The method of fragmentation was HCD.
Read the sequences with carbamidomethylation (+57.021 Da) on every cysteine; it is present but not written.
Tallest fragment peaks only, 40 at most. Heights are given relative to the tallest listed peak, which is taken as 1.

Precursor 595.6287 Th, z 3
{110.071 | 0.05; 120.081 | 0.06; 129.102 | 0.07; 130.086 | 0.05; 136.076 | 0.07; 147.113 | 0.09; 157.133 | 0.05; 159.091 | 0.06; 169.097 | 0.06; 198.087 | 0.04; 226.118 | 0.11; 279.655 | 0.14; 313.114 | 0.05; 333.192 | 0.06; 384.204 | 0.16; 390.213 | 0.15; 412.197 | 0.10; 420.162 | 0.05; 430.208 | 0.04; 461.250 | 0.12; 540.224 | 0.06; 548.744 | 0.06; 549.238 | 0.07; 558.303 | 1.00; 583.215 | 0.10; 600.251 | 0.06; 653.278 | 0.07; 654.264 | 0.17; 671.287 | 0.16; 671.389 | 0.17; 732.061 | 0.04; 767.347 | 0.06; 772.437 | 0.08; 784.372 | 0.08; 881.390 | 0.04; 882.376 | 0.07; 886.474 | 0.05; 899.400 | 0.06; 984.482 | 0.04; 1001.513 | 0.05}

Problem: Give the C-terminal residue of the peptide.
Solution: That is lysine (K).

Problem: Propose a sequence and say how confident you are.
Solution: QNHGYALDNTLPAGWK
P(correct): 0.99

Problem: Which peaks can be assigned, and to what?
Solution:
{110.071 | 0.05 immonium H; 120.081 | 0.06 ?; 129.102 | 0.07 y1-H2O; 130.086 | 0.05 y1-NH3; 136.076 | 0.07 immonium Y; 147.113 | 0.09 y1; 157.133 | 0.05 ?; 159.091 | 0.06 immonium W; 169.097 | 0.06 int. PA; 198.087 | 0.04 ?; 226.118 | 0.11 int. PAG; 279.655 | 0.14 y5^2; 313.114 | 0.05 ?; 333.192 | 0.06 y2; 384.204 | 0.16 ?; 390.213 | 0.15 y3; 412.197 | 0.10 int. PAGW; 420.162 | 0.05 b4-NH3; 430.208 | 0.04 ?; 461.250 | 0.12 y4; 540.224 | 0.06 ?; 548.744 | 0.06 b10-H2O^2; 549.238 | 0.07 b10-NH3^2; 558.303 | 1.00 y5; 583.215 | 0.10 ?; 600.251 | 0.06 b5; 653.278 | 0.07 b6-H2O; 654.264 | 0.17 b6-NH3; 671.287 | 0.16 b6; 671.389 | 0.17 y6; 732.061 | 0.04 ?; 767.347 | 0.06 b7-NH3; 772.437 | 0.08 y7; 784.372 | 0.08 b7; 881.390 | 0.04 b8-H2O; 882.376 | 0.07 b8-NH3; 886.474 | 0.05 y8; 899.400 | 0.06 b8; 984.482 | 0.04 y9-NH3; 1001.513 | 0.05 y9}

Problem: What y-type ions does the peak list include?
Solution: y1, y2, y3, y4, y5, y6, y7, y8 and y9.

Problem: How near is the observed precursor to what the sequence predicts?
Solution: A theoretical m/z of 595.6287 puts the error at 0.0 ppm.

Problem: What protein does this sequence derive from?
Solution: Carbamoyl-phosphate synthase [ammonia], mitochondrial (CPS1, P31327), residues 335 to 350.